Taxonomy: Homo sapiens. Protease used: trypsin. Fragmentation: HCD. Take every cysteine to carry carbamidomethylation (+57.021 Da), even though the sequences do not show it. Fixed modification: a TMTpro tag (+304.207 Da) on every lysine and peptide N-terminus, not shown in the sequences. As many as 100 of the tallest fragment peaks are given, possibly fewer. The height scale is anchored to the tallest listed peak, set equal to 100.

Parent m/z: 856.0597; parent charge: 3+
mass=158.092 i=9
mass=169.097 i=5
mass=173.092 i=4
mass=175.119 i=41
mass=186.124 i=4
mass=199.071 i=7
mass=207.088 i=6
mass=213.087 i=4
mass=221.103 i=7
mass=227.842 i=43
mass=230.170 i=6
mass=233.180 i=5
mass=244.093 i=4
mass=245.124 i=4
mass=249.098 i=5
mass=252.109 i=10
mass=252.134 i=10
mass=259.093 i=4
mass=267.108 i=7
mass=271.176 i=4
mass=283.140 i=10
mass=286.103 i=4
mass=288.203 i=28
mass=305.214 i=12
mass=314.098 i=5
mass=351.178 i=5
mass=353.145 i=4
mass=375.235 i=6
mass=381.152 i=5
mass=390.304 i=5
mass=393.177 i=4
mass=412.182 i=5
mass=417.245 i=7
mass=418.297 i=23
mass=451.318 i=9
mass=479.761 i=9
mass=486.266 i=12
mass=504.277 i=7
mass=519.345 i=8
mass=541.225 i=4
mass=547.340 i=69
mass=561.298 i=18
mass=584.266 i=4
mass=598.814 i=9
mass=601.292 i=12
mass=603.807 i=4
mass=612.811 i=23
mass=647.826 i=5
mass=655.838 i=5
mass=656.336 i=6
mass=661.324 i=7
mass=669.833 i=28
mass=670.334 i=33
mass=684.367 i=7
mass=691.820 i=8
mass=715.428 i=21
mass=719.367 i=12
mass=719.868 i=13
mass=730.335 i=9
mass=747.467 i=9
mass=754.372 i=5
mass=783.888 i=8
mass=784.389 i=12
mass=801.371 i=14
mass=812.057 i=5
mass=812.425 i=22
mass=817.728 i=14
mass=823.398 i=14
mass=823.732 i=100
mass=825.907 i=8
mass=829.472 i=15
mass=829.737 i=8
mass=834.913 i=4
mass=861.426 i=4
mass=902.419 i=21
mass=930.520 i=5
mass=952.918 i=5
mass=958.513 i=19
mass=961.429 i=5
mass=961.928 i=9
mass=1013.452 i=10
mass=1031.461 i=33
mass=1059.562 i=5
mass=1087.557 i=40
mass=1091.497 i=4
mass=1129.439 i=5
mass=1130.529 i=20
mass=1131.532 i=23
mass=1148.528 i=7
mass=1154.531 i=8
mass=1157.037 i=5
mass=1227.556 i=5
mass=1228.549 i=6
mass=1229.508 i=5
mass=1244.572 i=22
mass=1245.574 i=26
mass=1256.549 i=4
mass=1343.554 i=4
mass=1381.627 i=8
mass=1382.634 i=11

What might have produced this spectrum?
1. LEPANEEHNVETAEDS(ph)EIR (prob. 99%)

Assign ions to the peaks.
547.340 b2
175.119 y1
1087.557 b7
1031.461 y9-H3PO4
670.334 b9++ M+1
669.833 b9++
288.203 y2
1245.574 y11-H3PO4 M+1
1131.532 y10-H3PO4 M+1
418.297 b1
612.811 b8++
1244.572 y11-H3PO4
902.419 y8-H3PO4
715.428 b4
1130.529 y10-H3PO4
958.513 b6
829.472 b5
801.371 y7-H3PO4
823.398 p-H3PO4+++
719.868 b10++ M+1
486.266 y4-H3PO4
601.292 y5-H3PO4
719.367 b10++
305.214 intact tag
784.389 b11++ M+1
1382.634 y12-H3PO4 M+1
283.140 int. PAN
252.109 int. HN
730.335 y6-H3PO4
961.928 y17-H3PO4++ M+1
158.092 y1-NH3
1381.627 y12-H3PO4
783.888 b11++
519.345 a2
267.108 int. EH
417.245 y3
661.324 b9-NH3++
390.304 a1
961.429 y17-H3PO4++
169.097 int. PA
1059.562 a7
1129.439 y9
249.098 int. EH-H2O
412.182 int. EPAN
930.520 a6
351.178 int. HNV
381.152 int. EHN
244.093 int. NE
541.225 int. PANEE
603.807 b8-H2O++
271.176 y2-NH3
173.092 int. TA
259.093 int. EE